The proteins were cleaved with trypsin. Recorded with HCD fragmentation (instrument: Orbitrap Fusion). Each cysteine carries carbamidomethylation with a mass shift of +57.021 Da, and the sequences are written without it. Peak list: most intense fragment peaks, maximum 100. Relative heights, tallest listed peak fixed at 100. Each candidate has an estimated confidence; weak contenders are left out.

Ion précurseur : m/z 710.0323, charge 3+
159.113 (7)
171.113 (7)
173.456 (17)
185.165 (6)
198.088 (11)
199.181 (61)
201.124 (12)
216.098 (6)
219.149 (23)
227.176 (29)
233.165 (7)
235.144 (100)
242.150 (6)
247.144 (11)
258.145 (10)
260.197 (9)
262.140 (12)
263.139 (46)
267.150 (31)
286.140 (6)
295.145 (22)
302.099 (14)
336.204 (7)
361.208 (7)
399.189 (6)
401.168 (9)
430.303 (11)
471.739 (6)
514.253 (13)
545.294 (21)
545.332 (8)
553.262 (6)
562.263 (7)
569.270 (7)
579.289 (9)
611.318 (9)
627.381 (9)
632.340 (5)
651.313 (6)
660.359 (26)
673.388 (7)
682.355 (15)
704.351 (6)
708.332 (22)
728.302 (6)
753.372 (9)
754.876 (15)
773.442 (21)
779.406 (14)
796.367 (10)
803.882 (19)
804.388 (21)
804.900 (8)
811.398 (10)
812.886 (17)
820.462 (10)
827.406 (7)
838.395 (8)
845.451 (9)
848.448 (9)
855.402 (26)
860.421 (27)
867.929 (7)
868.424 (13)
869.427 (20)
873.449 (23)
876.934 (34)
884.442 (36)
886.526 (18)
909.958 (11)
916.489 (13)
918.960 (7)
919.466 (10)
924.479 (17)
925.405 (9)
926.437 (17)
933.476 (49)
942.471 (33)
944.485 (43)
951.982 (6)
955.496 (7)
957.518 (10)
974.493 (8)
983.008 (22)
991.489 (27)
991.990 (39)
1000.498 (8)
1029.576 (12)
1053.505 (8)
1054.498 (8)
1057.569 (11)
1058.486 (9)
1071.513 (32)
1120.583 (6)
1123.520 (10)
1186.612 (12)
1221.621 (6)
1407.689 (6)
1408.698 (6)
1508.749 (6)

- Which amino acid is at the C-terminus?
  Lysine, written K.

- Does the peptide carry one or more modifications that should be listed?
  Nope.

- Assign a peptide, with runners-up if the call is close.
  YVLPRDEAIEYFRDVDK [confident, 99%]

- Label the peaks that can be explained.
  y2 (262.140), y3 (361.208), y5 (632.340), y6 (779.406), y7 (942.471), y7^2 (471.739), y8 (1071.513), y14^2 (876.934), y15^2 (933.476), y16^2 (983.008), b2 (263.139), b7 (873.449), b8 (944.485), b9 (1057.569), b10 (1186.612), b14^2 (884.442), b16^2 (991.489), y8-H2O (1053.505), y14-H2O^2 (867.929), y14-NH3^2 (868.424), y16-NH3^2 (974.493), a2 (235.144), a7 (845.451), a8 (916.489), a9 (1029.576), prec-NH3^3 (704.351), internal-PRDEA (569.270), internal-PRDEAI (682.355), b16^2 isotope (991.990)

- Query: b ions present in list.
  b2, b7, b8, b9, b10, b14 and b16.

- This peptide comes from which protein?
  Threonine--tRNA ligase (thrS, Q8RFS6), residues 118 to 134.